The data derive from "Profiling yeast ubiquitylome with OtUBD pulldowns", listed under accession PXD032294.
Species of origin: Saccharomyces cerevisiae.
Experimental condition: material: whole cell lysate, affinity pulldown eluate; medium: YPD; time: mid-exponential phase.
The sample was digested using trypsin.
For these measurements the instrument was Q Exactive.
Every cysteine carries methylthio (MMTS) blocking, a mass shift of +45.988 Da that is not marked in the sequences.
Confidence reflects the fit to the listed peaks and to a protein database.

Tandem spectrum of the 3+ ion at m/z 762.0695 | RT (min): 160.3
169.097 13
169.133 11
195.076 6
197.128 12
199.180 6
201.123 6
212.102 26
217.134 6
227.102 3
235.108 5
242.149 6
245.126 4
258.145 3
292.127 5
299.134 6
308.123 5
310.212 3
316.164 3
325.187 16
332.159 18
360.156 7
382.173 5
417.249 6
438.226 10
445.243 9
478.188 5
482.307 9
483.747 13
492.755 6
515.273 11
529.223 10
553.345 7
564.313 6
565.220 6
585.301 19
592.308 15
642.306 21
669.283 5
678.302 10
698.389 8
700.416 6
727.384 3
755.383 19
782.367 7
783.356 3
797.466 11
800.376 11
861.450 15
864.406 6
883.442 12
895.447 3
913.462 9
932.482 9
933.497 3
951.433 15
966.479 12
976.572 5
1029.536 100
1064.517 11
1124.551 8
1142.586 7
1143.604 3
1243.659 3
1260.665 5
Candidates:
#1 ASPNSTEILQTIPAYIFYQK - fairly confident, 90%
Share of listed intensity explained: 46%
Protein's organism: Saccharomyces cerevisiae
Assigned peaks: y_8 1029.536; int. PNSTEI 642.306; y_4 585.301; int. PAY 332.159; y_6 861.450; int. PAYIF 592.308; y_8^2 515.273; b_8 800.376; int. PNSTE 529.223; y_7 932.482; int. IPAY 445.243; b_9 913.462; b_11-18 1124.551; y_5 698.389; b_8-18 782.367; int. SPN 299.134; b_7-18 669.283; b_9-18 895.447; y_2-17 258.145; y_10 1243.659; b_8-17 783.356